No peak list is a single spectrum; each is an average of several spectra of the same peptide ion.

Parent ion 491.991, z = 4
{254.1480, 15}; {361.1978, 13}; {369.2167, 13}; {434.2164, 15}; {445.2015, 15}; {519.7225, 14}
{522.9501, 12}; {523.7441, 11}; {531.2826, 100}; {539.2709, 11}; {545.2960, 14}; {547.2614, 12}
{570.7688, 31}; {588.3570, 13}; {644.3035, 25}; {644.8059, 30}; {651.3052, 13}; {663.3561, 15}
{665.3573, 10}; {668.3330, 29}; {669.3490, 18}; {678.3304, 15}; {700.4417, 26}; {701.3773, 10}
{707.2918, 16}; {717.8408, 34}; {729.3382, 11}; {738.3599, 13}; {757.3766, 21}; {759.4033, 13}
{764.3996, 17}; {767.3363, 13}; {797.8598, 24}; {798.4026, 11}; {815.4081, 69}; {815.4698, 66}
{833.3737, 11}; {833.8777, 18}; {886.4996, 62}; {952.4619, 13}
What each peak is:
434.22 y4
531.28 y5
668.33 y6
815.41 y7
952.46 y8
570.77 y10++
644.30 y11++
797.86 y13++
833.37 y14++
678.33 b6
717.84 b12++
651.31 y6-NH3
798.40 y7-NH3
644.81 y11++ iso1
833.88 y14++ iso1
Possible peptides: {"VSIAC(cam)FFSTHFHPASTR": 0.99}
Chemical formula: C89H129N25O24S; Bond coverage: 9 of 16; Order not fixed by the main ion series: V1-I3, C5-F6, S8-T9, A14-R17

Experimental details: Organism of origin: Zea mays. Dissociation method: CID.